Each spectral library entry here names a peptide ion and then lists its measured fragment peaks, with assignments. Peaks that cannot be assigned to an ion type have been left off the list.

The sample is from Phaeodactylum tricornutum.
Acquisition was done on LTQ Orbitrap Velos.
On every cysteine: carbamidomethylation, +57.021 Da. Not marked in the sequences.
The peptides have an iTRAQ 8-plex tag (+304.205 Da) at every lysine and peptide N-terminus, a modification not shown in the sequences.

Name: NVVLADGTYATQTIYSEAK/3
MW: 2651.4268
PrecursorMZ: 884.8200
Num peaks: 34
136.0758 33 imm(Y)
212.1034 7 int TQ-18
230.1137 9 int TQ
313.1510 18 int TQT-18
331.1605 7 int TQT
419.2534 3 b1
451.2487 4 y5^2
451.3156 22 y1
518.3233 10 b2
522.3534 32 y2
613.3385 4 y8-18^2
617.3914 17 b3
651.3961 18 y3
730.4742 17 b4
738.4288 45 y4
801.5109 18 b5
879.1463 3 precursor-17^3
901.4917 100 y5
916.5389 12 b6
973.5650 7 b7
1014.5759 28 y6
1056.5996 20 b8-18
1074.6077 28 b8
1115.6237 27 y7
1219.6675 5 b9-18
1237.6708 18 b9
1243.6819 8 y8
1290.6951 3 b10-18
1308.7086 36 b10
1344.7308 9 y9
1391.7474 5 b11-18
1409.7604 14 b11
1537.8026 3 b12
1620.8524 4 b13-18
Probability: 99%

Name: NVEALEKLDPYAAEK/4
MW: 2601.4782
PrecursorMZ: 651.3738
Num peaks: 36
102.0547 12 imm(E)
136.0758 8 imm(Y)
143.0813 3 int AA
173.0924 4 int EA-28
201.0867 3 int EA
233.1285 23 int PY-28
261.1235 14 int PY
305.2155 6 intact tag
326.2005 4 y3^2
332.1607 13 int PYA
419.2524 14 b1
451.3153 39 y1
491.7770 9 y6^2
518.3207 18 b2
562.3463 12 y2-18
580.3577 27 y2
647.3642 21 b3
661.4170 9 int KLD
675.4319 4 int LEK
696.9167 29 b7^2
718.4012 34 b4
722.4327 27 y4
753.4578 16 b8^2
790.4601 10 int EKLD
801.9667 5 b9-18^2
802.4677 5 b9-18^2 13C
810.9719 100 b9^2
831.4827 11 b5
859.4994 3 b10^2
885.4960 7 y5
941.0280 4 b11^2
941.5318 6 b11^2 13C
960.5248 4 b6
976.5465 8 b12^2
982.5488 25 y6
1097.5802 4 y7
Probability: 99%

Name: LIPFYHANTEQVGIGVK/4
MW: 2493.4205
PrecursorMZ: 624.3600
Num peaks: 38
101.0709 5 imm(Q)
110.0712 4 imm(H)
129.1024 15 int VG-28
136.0760 6 imm(Y)
143.1181 14 int GI-28
157.0972 7 int VG
171.1123 8 int GI
228.1348 4 int QV
275.6945 5 y2^2
305.2151 8 intact tag
418.2940 22 b1
451.3154 82 y1
531.3773 32 b2
538.3116 5 b6^2
550.3837 18 y2
567.3281 4 y8^2
573.8333 7 b7^2
607.4059 86 y3
620.1077 8 precursor-17^4
630.8575 10 b8^2
672.3774 6 b9-18^2
681.3822 6 b9^2
681.8807 8 b9^2 13C
720.4875 10 y4
736.8972 12 b10-18^2
745.9009 45 b10^2
775.4890 4 b4
777.5128 21 y5
800.9227 7 b11-18^2
809.9297 100 b11^2
850.4559 5 b12-18^2
859.4667 25 b12^2
879.4618 13 b13-17^2
887.9748 76 b13^2
938.5662 8 b5
973.0326 5 b15^2
1075.6133 5 b6
1146.6545 4 b7
Probability: 99%

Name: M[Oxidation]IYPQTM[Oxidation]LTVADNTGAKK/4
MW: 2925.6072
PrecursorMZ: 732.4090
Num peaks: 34
136.0757 28 imm(Y)
173.1285 8 int TV-28
198.1235 4 int PQ-28
201.1233 6 int TV
226.1188 22 int PQ
231.0801 6 int TM[Oxidation]-18
249.0906 9 int TM[Oxidation]
309.1558 21 int PQT-18
327.1660 9 int PQT
362.1747 5 int TM[Oxidation]L
451.3169 17 y1
452.2448 29 b1
474.2005 6 int PQTM[Oxidation]
506.3384 7 y4^2
537.3311 8 a2
556.8622 12 y5^2
565.3290 59 b2
613.8848 23 y6^2
664.3968 13 b3-64
671.3984 25 y7^2
700.3979 9 a3
706.9177 64 y8^2
728.3922 100 b3
756.4499 43 y9^2
797.9692 6 y10-18^2
806.9747 55 y10^2
854.5081 6 y11-18^2
863.5146 21 y11^2
953.5029 27 b5
1011.6703 5 y4
1036.5441 9 b6-18
1037.5256 5 b6-17
1054.5458 7 b6
1201.5834 7 b7
Probability: 99%

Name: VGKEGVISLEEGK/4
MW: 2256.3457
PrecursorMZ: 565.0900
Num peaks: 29
102.0547 12 imm(E)
173.1283 8 int IS-28
201.1236 8 int IS
241.0818 4 int EE-18
243.1345 6 int LE
254.6720 5 y2^2
259.0930 5 int EE
305.2155 5 intact tag
310.1870 6 y3-18^2
374.7111 4 y4-18^2
404.2778 9 b1
447.3042 12 b3^2
451.3150 25 y1
508.3361 66 y2
511.8251 13 b4^2
540.3344 59 b5^2
589.8679 100 b6^2
619.3707 12 y3-18
637.3796 41 y3
646.4112 43 b7^2
680.9205 59 b8-18^2
689.9268 43 b8^2
737.4627 16 b9-18^2
746.4684 19 b9^2
748.4146 10 y4-18
766.4209 23 y4
810.9891 31 b10^2
879.5073 7 y5
966.5385 8 y6
Probability: 99%

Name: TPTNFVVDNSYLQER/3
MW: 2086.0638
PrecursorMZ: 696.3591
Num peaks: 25
101.0708 7 imm(Q)
136.0760 18 imm(Y)
175.1192 16 y1
304.1614 7 y2
305.2157 9 intact tag
406.2579 48 b1
415.1947 7 y3-17
432.2204 17 y3
545.3036 18 y4
586.3444 8 b3-18
604.3588 12 b3
700.3911 8 b4-18
708.3687 20 y5
718.4023 89 b4
795.4028 17 y6
837.4744 12 a5
865.4708 75 b5
909.4432 44 y7
964.5361 21 b6
1007.4478 20 y8-17
1024.4707 75 y8
1105.5316 11 y9-18
1106.5092 11 y9-17
1123.5378 100 y9
1222.6091 16 y10
Probability: 99%